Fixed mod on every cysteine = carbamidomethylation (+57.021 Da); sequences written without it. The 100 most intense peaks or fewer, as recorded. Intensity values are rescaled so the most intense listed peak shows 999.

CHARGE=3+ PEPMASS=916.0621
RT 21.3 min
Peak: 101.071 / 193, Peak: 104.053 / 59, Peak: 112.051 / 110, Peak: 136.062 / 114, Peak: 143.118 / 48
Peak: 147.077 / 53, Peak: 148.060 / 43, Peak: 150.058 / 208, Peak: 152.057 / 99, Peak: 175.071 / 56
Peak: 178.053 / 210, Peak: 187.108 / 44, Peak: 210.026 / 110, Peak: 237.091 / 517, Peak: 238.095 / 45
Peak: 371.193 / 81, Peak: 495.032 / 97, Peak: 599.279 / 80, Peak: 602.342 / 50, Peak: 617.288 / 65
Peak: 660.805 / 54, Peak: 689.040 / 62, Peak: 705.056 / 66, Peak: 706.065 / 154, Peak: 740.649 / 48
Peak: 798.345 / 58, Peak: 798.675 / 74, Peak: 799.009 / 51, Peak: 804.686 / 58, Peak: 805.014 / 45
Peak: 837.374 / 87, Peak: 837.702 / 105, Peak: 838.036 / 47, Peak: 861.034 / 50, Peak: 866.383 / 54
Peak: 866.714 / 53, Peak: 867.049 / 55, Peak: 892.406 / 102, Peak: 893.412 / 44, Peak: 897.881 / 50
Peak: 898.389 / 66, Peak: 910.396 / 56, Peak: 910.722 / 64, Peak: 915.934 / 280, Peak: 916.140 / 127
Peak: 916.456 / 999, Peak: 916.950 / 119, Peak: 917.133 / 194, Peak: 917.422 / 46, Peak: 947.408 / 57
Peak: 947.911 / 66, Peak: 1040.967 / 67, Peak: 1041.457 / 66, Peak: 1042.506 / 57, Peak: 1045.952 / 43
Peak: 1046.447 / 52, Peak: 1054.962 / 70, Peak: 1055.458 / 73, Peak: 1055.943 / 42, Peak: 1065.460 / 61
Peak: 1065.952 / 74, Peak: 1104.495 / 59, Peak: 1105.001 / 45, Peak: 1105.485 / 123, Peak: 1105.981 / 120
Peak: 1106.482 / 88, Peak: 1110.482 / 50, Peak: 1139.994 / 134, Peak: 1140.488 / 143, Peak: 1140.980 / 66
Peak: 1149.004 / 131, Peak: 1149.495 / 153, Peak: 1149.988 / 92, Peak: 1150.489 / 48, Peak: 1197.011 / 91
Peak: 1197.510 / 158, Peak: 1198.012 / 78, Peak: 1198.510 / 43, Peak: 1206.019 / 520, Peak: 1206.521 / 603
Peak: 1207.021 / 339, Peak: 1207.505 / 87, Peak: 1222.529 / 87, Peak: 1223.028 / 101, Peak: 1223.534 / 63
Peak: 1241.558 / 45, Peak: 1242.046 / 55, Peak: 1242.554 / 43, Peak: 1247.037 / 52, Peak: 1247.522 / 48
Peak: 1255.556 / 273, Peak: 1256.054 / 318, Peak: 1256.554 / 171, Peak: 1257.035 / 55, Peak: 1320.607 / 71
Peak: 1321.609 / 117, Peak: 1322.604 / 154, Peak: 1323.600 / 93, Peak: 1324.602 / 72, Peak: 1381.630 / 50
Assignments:
y1 150.06
y2 237.09
y19(2+) 1065.46
y23(2+) 1222.53
b2 175.07
b7 617.29
b14 1381.63
b20(2+) 1040.97
b21(2+) 1105.49
b22(2+) 1149.00
b23(2+) 1206.02
b24(2+) 1255.56
b7-18 599.28
b22-18(2+) 1139.99
b23-18(2+) 1197.01
b23-17(2+) 1197.51
b24-17(2+) 1247.04
a2 147.08
parent-17(3+) 910.40
internal VS 187.11
imm Q 101.07
imm M 104.05
y2 13C 238.10
b21(2+) 13C 1105.98
b21(2+) 13C2 1106.48
b22-18(2+) 13C 1140.49
b22-18(2+) 13C2 1140.98
b22(2+) 13C 1149.50
b22(2+) 13C2 1149.99
b22(2+) 13C3 1150.49
b23-17(2+) 13C 1198.01
b23-17(2+) 13C2 1198.51
b23(2+) 13C 1206.52
b23(2+) 13C2 1207.02
y23(2+) 13C 1223.03
y23(2+) 13C2 1223.53
b24(2+) 13C 1256.05
b24(2+) 13C2 1256.55
Putative peptide: SSQGGSLPSEEKGHPQEESEESNVSM
Confidence: 90%
Also possible: -
Elemental formula: C109H172N32O49S
Monoisotopic mass: 2745.1672 Da
Precursor mass error: -1.0 ppm
Share of listed intensity explained: 49%
Backbone bonds with an ion: 10 of 25
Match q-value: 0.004
Protein's organism: Homo sapiens
Observed mass: 2745.164 Da

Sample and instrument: The sample was sourced from Homo sapiens. Human ileum-derived organoids with doxycycline-inducible NEUROG3 were differentiated into enteroendocrine cells to study prohormone processing. CRISPR-Cas9 knockouts of hormone-processing proteases (PCSK1, PCSK2, PCSK1/PCSK2, CPE, CPB1 and others) were compared with parental and wild-type sibling clones by peptidomics of intracellular lysates and stimulated secretomes, in technical triplicates. Experimental condition: genotype: wild type. Protease: trypsin. Acquisition was done on Orbitrap Exploris 480.